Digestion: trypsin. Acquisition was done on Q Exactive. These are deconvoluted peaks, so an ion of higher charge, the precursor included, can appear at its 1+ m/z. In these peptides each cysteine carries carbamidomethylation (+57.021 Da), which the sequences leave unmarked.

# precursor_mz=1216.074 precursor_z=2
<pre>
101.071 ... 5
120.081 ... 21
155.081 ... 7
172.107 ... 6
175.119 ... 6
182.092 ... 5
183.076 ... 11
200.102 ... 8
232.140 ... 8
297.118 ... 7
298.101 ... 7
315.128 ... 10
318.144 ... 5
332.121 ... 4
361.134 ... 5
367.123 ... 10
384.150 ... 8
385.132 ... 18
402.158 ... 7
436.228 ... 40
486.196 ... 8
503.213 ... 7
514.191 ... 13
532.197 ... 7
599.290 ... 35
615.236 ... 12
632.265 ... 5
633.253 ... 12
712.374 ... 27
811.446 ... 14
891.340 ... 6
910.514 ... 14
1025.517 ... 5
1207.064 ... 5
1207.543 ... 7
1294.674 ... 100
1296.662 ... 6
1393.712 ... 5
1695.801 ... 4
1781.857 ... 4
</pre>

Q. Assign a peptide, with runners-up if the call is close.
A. QADSFTSGDEVPATDVVLYGFGR
P(correct): 99%

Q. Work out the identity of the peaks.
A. a1 (101.071); immonium F (120.081); a2 (172.107); y1 (175.119); b2-H2O (182.092); b2-NH3 (183.076); b2 (200.102); y2 (232.140); b3-H2O (297.118); b3-NH3 (298.101); b3 (315.128); internal-TSGD (361.134); b4-H2O (384.150); b4-NH3 (385.132); b4 (402.158); y4 (436.228); b5-NH3 (532.197); y5 (599.290); b6-H2O (632.265); b6-NH3 (633.253); y6 (712.374); y7 (811.446); b9-H2O (891.340); y8 (910.514); precursor-H2O^2 (1207.064); precursor-NH3^2 (1207.543); y12 (1294.674); y17 (1781.857)

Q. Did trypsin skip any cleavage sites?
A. No.

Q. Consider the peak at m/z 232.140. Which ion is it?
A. The m/z 232.140 peak is y2, meaning the last 2 residues (GR), charge 1+.

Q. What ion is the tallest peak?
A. Peak m/z 1294.674 -> y12: the last 12 residues (PATDVVLYGFGR), charge 1+.